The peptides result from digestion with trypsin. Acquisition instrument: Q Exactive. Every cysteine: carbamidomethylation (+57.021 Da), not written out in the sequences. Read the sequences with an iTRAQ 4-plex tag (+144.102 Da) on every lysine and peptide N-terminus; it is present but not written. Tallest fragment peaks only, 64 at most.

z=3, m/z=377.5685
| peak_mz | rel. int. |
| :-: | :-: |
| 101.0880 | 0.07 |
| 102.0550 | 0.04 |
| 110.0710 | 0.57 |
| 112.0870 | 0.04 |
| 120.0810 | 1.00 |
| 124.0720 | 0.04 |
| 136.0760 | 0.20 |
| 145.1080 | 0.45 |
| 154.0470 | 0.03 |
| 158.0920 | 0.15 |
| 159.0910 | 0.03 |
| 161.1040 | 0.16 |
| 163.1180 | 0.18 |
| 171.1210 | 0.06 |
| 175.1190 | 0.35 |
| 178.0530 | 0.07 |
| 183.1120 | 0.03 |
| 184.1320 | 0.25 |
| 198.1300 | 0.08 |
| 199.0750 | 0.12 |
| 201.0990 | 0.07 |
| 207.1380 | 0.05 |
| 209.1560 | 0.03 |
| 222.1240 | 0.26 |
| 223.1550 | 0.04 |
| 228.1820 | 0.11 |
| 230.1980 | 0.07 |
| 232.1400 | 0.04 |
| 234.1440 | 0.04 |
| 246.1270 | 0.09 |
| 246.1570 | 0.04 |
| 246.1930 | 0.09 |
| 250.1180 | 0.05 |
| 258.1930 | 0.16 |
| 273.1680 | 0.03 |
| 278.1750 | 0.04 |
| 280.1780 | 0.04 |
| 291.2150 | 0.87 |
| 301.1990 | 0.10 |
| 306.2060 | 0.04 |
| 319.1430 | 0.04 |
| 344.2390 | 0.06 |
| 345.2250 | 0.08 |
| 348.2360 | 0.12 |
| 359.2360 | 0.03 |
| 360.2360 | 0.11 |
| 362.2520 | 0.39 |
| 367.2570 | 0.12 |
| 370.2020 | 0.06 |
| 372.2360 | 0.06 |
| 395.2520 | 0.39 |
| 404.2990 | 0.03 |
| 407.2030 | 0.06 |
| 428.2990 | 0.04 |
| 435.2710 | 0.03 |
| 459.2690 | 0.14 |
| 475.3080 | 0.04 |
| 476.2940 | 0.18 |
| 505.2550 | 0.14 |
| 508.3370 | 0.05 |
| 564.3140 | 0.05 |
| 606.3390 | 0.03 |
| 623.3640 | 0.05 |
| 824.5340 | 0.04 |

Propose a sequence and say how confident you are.
LHIFNAK, probability 0.98

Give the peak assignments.
- 120.0810: immonium F
- 291.2150: y1
- 110.0710: immonium H
- 145.1080: whole tag
- 395.2520: b2
- 362.2520: y2
- 476.2940: y3
- 258.1930: b1
- 459.2690: y3-NH3
- 367.2570: a2
- 345.2250: y2-NH3
- 198.1300: b2 2+
- 230.1980: a1
- 344.2390: y2-H2O
- 623.3640: y4
- 508.3370: b3
- 606.3390: y4-NH3

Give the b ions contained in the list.
b1, b2 and b3.

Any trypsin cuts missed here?
The peptide contains none.

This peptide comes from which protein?
PHD finger protein 6 (Phf6, Q9D4J7), residues 228 to 234.

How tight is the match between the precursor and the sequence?
The expected m/z is 377.5690, making the error -1.3 ppm.